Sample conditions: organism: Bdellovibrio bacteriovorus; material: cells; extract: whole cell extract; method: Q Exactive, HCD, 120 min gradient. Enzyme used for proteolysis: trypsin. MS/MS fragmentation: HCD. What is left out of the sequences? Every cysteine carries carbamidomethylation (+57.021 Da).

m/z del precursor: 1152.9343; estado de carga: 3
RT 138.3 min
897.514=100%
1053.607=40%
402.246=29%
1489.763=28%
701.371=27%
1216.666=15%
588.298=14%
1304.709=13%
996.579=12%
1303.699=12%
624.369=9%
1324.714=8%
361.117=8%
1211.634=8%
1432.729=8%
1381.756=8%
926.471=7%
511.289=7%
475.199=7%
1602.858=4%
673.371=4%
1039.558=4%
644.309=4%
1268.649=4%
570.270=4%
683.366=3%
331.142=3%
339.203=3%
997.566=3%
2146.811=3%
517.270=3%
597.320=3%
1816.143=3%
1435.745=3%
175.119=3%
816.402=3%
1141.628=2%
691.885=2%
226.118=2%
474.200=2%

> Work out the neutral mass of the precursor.
The value is 3455.781 Da, the product of (m/z − 1.00728) and 3.

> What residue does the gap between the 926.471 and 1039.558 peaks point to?
Peak-to-peak difference 113.087; matches leucine or isoleucine (L/I), residue mass 113.084.

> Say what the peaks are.
175.12 y1, 402.25 y4, 517.27 y5, 897.51 y9, 996.58 y10, 1053.61 y11, 1216.67 y12, 1303.70 y13, 1432.73 y14, 1489.76 y15, 1602.86 y16, 701.37 b7, 926.47 b9, 1039.56 b10, 1211.63 b12, 1324.71 b13, 1381.76 b14, 683.37 b7-H2O, 673.37 a7, 226.12 internal PQ, 331.14 internal GLC, 339.20 internal PQL, 361.12 internal CAE, 474.20 internal LCAE, 511.29 internal PQLTA, 624.37 internal PQLTAI, 1304.71 y13 isotope

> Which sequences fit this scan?
IITGCGVPQLTAIGLCAEIGESYGVPVIADGGIR [99%]

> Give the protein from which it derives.
Guanosine monophosphate reductase (B9G79_10140, A0A1Z3N8V4, Bdellovibrio bacteriovorus), residues 189 to 222.

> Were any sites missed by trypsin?
No.

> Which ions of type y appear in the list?
y1, y4, y5, y9, y10, y11, y12, y13, y14, y15 and y16.